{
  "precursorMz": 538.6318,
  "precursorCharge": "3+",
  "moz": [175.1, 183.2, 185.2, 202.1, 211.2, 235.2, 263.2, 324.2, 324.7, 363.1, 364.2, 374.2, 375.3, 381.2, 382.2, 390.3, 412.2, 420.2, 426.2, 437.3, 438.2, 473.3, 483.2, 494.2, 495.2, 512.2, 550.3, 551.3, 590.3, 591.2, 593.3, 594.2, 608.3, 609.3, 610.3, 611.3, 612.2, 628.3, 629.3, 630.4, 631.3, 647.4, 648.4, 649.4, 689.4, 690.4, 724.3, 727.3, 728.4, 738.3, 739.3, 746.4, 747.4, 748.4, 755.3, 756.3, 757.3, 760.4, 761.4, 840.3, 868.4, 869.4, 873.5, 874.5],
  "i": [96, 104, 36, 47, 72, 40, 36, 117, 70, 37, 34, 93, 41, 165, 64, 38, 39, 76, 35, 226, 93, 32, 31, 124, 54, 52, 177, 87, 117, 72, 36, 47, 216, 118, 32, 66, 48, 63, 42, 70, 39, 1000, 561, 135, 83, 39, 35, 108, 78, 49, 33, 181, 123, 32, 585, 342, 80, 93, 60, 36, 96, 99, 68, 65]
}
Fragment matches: 175.1 = y1, 437.3 = y3, 550.3 = y4, 647.4 = y5, 324.2 = y5++, 746.4 = y6, 374.2 = y6++, 381.2 = b3, 494.2 = b4, 608.3 = b5, 755.3 = b6, 868.4 = b7, 420.2 = y3-NH3, 630.4 = y5-NH3, 363.1 = b3-H2O, 590.3 = b5-H2O, 438.2 = y3 isotope, 495.2 = b4 isotope, 551.3 = y4 isotope, 648.4 = y5 isotope, 756.3 = b6 isotope
Proposed peptide: DQHINFIVPIYVR
Posterior probability: 0.99
PTMs: none
Error: +0.6 ppm
Organism: Trichodesmium erythraeum
Neutral mass: 1612.874 Da
Residues whose order the peaks leave open: D1-H3, Y11-V12

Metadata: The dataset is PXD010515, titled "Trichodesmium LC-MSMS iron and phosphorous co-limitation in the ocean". The sample was taken from Trichodesmium erythraeum IMS101. Experimental condition: strain: IMS101. Proteolysis: trypsin. Tandem mass spectra were obtained on Orbitrap Fusion. Fragment tolerance: 0.5 m/z.